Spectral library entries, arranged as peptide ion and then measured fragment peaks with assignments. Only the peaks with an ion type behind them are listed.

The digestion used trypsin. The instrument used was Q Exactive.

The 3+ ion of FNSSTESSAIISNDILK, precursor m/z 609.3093
120.081 999 F immonium
129.102 606 y1-H2O+
130.087 117 y1-NH3+
147.113 181 y1+
187.144 178 y3++
260.197 147 y2+
262.119 124 b2+
317.109 384 internal-SND
343.161 93 internal-NDI
430.194 255 internal-ISND
689.385 436 y6+
802.467 303 y7+
Certainty: confident, 99%

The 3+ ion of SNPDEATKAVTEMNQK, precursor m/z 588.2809
129.102 999 y1-H2O+
130.087 123 y1-NH3+
147.113 134 y1+
174.087 81 a2+
185.056 237 b2-NH3+
202.082 344 b2+
257.161 74 y2-H2O+
258.144 164 y2-NH3+
275.171 83 y2+
316.112 98 internal-DEA
342.129 307 internal-PDE
372.188 78 y3-NH3+
389.215 154 y3+
413.167 142 internal-PDEA
503.225 61 y4-NH3+
520.255 211 y4+
649.294 120 y5+
750.343 330 y6+
781.378 60 y14++
849.415 156 y7+
920.453 245 y8+
1048.546 72 y9+
Certainty: confident, 99%

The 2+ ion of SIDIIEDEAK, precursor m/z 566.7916
129.102 999 y1-H2O+
130.087 142 y1-NH3+
147.113 183 y1+
173.128 964 a2+
183.112 104 b2-H2O+
200.139 79 y2-H2O+
201.123 513 b2+
218.150 120 y2+
316.151 177 b3+
329.184 93 y3-H2O+
358.163 82 internal-IED
462.220 111 y4+
591.260 114 y5+
704.345 125 y6+
932.460 145 y8+
Certainty: confident, 99%